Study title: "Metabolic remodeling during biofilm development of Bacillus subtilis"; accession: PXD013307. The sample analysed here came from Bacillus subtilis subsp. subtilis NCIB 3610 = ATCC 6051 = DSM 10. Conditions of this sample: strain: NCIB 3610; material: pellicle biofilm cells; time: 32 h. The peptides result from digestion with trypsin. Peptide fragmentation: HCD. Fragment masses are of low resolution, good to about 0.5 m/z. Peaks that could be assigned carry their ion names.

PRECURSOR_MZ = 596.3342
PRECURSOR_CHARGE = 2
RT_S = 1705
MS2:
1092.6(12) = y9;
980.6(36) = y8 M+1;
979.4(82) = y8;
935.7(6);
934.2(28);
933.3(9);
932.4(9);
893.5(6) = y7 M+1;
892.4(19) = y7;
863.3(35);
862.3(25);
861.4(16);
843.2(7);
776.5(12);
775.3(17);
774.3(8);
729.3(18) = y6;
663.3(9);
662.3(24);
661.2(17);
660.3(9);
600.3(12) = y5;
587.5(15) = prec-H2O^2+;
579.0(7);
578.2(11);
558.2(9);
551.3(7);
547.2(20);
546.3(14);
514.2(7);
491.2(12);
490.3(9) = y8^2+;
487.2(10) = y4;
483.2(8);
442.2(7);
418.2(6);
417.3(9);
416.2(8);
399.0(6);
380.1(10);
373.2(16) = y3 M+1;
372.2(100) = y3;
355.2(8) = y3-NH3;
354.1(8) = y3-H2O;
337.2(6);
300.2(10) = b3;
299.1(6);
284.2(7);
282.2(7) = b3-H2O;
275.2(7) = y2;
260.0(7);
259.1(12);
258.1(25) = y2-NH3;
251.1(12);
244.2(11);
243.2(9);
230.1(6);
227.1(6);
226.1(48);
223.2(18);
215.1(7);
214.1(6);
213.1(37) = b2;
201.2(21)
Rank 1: VLSYELDPKK
ID confidence: 99%
Elemental formula: C55H90N12O17 | Theoretical neutral mass: 1190.6547 Da | Precursor mass error: -0.7 ppm | Bonds covered: 8 of 9 | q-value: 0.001 | Precursor neutral mass: 1190.654 Da